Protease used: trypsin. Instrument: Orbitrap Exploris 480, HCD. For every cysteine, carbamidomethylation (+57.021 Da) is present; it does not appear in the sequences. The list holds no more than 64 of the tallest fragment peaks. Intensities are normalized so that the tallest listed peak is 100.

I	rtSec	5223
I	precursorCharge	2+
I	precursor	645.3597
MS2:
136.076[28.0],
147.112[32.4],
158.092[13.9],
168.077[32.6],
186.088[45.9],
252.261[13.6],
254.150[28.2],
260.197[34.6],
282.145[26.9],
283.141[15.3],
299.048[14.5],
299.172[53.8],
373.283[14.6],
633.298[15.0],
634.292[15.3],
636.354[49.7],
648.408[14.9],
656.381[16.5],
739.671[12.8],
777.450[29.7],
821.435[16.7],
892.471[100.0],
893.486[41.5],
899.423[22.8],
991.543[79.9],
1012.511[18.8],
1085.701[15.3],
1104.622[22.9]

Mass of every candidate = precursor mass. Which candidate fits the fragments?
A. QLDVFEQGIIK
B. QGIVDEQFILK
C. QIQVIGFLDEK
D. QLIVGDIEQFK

B, that is, QGIVDEQFILK.

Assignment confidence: 99%
Explained peaks:
147.112 → y(1)
158.092 → a(2)
168.077 → b(2)-H2O
186.088 → b(2)
260.197 → y(2)
282.145 → b(3)-NH3
299.172 → b(3)
373.283 → y(3)
636.354 → p-H2O^2
648.408 → y(5)
777.450 → y(6)
892.471 → y(7)
899.423 → b(8)-H2O
991.543 → y(8)
1012.511 → b(9)-H2O
1104.622 → y(9)